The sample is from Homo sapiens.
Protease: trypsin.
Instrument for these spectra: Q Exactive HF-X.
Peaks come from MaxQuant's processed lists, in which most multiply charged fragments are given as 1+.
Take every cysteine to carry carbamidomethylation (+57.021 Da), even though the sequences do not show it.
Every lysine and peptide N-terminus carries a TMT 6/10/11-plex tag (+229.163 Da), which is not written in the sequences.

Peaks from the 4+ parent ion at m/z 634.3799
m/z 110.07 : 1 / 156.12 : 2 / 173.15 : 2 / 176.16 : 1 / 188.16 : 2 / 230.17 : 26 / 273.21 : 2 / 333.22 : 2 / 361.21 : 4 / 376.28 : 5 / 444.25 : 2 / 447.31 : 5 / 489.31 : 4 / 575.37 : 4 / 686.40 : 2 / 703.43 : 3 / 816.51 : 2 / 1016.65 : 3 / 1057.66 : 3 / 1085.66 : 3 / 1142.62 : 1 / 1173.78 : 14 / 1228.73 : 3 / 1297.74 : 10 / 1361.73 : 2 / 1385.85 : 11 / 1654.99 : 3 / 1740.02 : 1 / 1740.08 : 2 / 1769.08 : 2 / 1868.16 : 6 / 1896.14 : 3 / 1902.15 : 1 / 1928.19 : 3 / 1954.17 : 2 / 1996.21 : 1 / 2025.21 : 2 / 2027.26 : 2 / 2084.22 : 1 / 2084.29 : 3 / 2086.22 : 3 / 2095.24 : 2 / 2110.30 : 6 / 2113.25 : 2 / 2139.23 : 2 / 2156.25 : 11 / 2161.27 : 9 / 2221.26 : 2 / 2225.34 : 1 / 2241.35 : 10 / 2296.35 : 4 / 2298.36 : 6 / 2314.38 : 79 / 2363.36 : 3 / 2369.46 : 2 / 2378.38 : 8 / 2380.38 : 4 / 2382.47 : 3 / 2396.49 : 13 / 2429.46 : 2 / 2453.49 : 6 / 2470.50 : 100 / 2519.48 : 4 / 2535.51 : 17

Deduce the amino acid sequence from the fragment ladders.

The uncharged mass of the precursor at m/z 634.3799 (4+) is 2533.490 Da.

y series, reading in from the C-terminus, initial value water plus a proton (19.018):
y1 376.28: +357.26 = K(+229.16)
y2 447.31: +71.03 = A
y3 575.37: +128.06 = Q
y4 703.43: +128.06 = Q
y5 816.51: +113.08 = L/I
y6 1173.78: +357.27 = K(+229.16)
y8 1385.85: +212.07 = possibly D + P
y? 1928.19: +542.34 = residues not identified by this step
y? 2027.26: +99.07 = V
Last y -> MH+ (whole peptide): 507.24 = possibly D + Y, or M + M(+15.99), after taking off the terminal +229.16

b series, read from the N-terminus, starting from a proton (1.007):
b1 361.21: +360.20 = M with the terminal +229.16
b? 1361.73: +1000.52 = residues not identified by this step

Given the precursor mass, the b ion at 361.21 and the y ion at 2027.26 break bonds that are 147.04 apart: M(+15.99)

Sequence with mass gaps: MM(+15.99)V[gap 542.34][gap 212.07]KLQQAK. Read L as L or I.

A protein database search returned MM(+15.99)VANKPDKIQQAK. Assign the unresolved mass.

- ANK(+229.16): calculated 542.338, observed 542.34
- PD: calculated 212.080, observed 212.07
Calculated mass 2533.490 Da; observed 2533.490 Da.

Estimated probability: 0.90
Also possible: M(+15.99)MVANKPDKIQQAK, probability 0.10
Peak annotations (top candidate): 230.17 [tag ion] | 333.22 [a1] | 361.21 [b1] | 376.28 [y1] | 444.25 [b2-CH4SO] | 447.31 [y2] | 575.37 [y3] | 686.40 [y4-NH3] | 703.43 [y4] | 816.51 [y5] | 1085.66 [b6-CH4SO] | 1173.78 [y6] | 1297.74 [b8-CH4SO] | 1361.73 [b8] | 1385.85 [y8] | 1654.99 [b9-CH4SO] | 1896.14 [b11-CH4SO] | 1928.19 [y11] | 2027.26 [y12] | 2095.24 [b13-CH4SO] | 2110.30 [y13-CH4SO]